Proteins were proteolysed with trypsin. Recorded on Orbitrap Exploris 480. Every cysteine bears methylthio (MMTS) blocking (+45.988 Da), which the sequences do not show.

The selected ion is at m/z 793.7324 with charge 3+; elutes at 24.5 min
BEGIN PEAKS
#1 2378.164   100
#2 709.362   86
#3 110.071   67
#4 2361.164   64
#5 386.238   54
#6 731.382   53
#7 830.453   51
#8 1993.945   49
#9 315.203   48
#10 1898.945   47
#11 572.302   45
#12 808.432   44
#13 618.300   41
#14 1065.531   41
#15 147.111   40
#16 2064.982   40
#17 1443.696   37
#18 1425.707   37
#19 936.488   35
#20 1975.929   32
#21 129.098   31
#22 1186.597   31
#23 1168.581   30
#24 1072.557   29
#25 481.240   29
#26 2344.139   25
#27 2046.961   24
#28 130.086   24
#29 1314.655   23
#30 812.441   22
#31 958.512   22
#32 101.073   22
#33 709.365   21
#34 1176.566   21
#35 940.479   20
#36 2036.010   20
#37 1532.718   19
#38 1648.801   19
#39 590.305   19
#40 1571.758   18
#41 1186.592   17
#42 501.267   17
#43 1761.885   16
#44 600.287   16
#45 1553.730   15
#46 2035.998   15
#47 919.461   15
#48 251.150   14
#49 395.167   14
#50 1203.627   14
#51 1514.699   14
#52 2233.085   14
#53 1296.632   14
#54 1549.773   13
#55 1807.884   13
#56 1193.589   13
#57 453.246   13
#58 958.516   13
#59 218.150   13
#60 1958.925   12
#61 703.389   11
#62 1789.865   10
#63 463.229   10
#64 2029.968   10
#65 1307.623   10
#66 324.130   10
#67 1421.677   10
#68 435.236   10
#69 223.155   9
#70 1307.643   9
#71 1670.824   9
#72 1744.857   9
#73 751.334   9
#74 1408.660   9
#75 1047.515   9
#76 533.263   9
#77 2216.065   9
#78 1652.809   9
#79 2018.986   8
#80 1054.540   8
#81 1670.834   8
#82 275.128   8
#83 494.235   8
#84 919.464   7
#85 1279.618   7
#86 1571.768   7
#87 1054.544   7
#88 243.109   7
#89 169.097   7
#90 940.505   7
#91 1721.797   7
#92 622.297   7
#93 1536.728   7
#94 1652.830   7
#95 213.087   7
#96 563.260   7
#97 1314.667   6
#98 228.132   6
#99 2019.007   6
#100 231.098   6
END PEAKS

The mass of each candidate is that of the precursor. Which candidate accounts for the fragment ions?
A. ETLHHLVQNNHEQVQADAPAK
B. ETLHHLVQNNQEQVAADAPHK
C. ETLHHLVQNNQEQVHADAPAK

(C)
Matches among the b and y ions: 25 for A, 26 for B and 33 for C.

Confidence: near certain, 99%
Peak annotations: imm H 110.07, y1-NH3 130.09, y1 147.11, internal AP 169.10, b2-H2O 213.09, y2 218.15, internal LH-CO 223.16, internal VQ 228.13, b2 231.10, internal QN 243.11, internal LH 251.15, y3 315.20, internal HAD 324.13, y4 386.24, internal HADA 395.17, a4 453.25, b4-H2O 463.23, b4 481.24, internal EQVH 494.24, y5 501.27, y6 572.30, a5 590.31, b5-H2O 600.29, b5 618.30, a6 703.39, y7 709.36, b6 731.38, y8 808.43, b7-H2O 812.44, b7 830.45, y9-NH3 919.46, y9 936.49, b8-H2O 940.51, b8 958.51, y10-H2O 1047.52, b9-H2O 1054.54, y10 1065.53, b9 1072.56, b10-H2O 1168.58, y11-NH3 1176.57, b10 1186.60, y11 1193.59, b11-H2O 1296.63, y12 1307.64, b11 1314.66, y13 1421.68, b12 1443.70, y14-NH3 1532.72, b13 1571.76, y15 1648.80, b14-H2O 1652.81, b14 1670.82, y16-NH3 1744.86, y16 1761.89, b15-H2O 1789.87, b15 1807.88, y17 1898.95, b17-H2O 1975.93, b17 1993.95, y18-NH3 2018.99, y18 2036.01, b18-H2O 2046.96, b18 2064.98, b20-NH3 2216.07, b20 2233.09